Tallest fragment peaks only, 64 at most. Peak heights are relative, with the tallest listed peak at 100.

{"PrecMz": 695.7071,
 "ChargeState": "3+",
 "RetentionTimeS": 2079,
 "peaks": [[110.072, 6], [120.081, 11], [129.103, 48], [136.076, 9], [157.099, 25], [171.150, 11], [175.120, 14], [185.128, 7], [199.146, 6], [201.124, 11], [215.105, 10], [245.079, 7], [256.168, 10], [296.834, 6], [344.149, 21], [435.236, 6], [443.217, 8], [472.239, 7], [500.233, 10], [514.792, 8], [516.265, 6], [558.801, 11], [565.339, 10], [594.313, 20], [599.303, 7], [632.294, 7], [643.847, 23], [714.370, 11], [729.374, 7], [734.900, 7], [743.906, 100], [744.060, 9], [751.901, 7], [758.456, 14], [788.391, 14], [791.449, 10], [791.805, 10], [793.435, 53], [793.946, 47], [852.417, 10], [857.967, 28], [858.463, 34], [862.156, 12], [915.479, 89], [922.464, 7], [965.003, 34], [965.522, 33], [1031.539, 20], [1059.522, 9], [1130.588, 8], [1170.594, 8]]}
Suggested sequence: GVVDEVVTVANEDALATARR
Probability: 99%
Chemical formula: C87H149N27O32 | Theoretical neutral mass: 2084.0862 Da | Share of listed intensity explained: 69% | Bond coverage: 10 of 19 | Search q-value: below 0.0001 | From protein: Cysteine synthase (cysK, A0A4P6HJ67) | Residues: 235-254
Annotated peaks: 129.10 [a2] | 157.10 [b2] | 171.15 [int. VV-CO] | 175.12 [y1] | 185.13 [int. AL] | 199.15 [int. VV] | 201.12 [int. VT] | 215.11 [int. VD] | 245.08 [int. DE] | 256.17 [b3] | 344.15 [int. VDE] | 443.22 [int. VVDE] | 472.24 [a5] | 500.23 [b5] | 558.80 [y10²⁺] | 594.31 [y11²⁺] | 599.30 [b6] | 643.85 [y12²⁺] | 734.90 [y14-H2O²⁺] | 743.91 [y14²⁺] | 758.46 [y7] | 793.44 [y15²⁺] | 857.97 [y16²⁺] | 858.46 [y16²⁺ iso1] | 915.48 [y17²⁺] | 965.00 [y18²⁺] | 1170.59 [y11-NH3]

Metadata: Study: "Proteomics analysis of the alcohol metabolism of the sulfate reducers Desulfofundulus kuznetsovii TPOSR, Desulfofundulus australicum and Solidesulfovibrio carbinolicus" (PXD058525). Sample details: material: cells; genotype: wild type; treatment: electron donor: ethanol; dose: 20 mM; medium: sulfate basal medium with cobalt and vitamin B12; time: mid-exponential phase. Proteolytic enzyme: trypsin. Spectra were acquired by HCD fragmentation; the instrument was Orbitrap Exploris 480.